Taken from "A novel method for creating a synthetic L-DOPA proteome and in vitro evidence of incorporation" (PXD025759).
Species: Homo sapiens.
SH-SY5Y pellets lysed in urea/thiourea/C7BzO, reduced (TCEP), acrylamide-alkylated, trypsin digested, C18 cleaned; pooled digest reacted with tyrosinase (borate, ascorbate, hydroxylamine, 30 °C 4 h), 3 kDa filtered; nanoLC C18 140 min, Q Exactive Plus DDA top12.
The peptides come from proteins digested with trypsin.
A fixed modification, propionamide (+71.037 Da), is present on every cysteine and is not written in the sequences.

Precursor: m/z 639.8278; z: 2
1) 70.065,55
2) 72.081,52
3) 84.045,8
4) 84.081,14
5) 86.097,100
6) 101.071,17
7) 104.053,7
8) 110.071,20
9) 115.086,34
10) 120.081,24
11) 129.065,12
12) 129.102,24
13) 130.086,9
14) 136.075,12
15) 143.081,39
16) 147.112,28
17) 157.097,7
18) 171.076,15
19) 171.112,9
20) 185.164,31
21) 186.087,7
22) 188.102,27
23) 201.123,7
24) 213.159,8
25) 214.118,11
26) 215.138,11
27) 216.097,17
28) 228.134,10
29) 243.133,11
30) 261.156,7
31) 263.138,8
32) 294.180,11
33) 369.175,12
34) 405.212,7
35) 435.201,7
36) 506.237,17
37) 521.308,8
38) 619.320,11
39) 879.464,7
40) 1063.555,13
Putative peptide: NTPSFLIACNK
Conf.: very strong
Other possibilities: none
Formula: C56H91N15O17S
Calculated mass: 1277.6438 Da
Bonds covered: 6 of 10
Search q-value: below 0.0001
From protein: Signal recognition particle receptor subunit beta (SRPRB, Q9Y5M8)
Protein positions: 171-181
Species: Homo sapiens
Order not shown by the fragments: N1-T2, P3-L6
Annotated peaks:
1) 70.065,55 imm P
2) 72.081,52 ?
3) 84.045,8 ?
4) 84.081,14 imm K-NH3
5) 86.097,100 imm L/I
6) 101.071,17 ?
7) 104.053,7 ?
8) 110.071,20 ?
9) 115.086,34 ?
10) 120.081,24 imm F
11) 129.065,12 ?
12) 129.102,24 y1-H2O
13) 130.086,9 y1-NH3
14) 136.075,12 ?
15) 143.081,39 ?
16) 147.112,28 y1
17) 157.097,7 ?
18) 171.076,15 ?
19) 171.112,9 ?
20) 185.164,31 ?
21) 186.087,7 ?
22) 188.102,27 a2
23) 201.123,7 ?
24) 213.159,8 ?
25) 214.118,11 ?
26) 215.138,11 ?
27) 216.097,17 b2
28) 228.134,10 ?
29) 243.133,11 ?
30) 261.156,7 y2
31) 263.138,8 ?
32) 294.180,11 ?
33) 369.175,12 ?
34) 405.212,7 ?
35) 435.201,7 y3
36) 506.237,17 y4
37) 521.308,8 ?
38) 619.320,11 y5
39) 879.464,7 ?
40) 1063.555,13 y9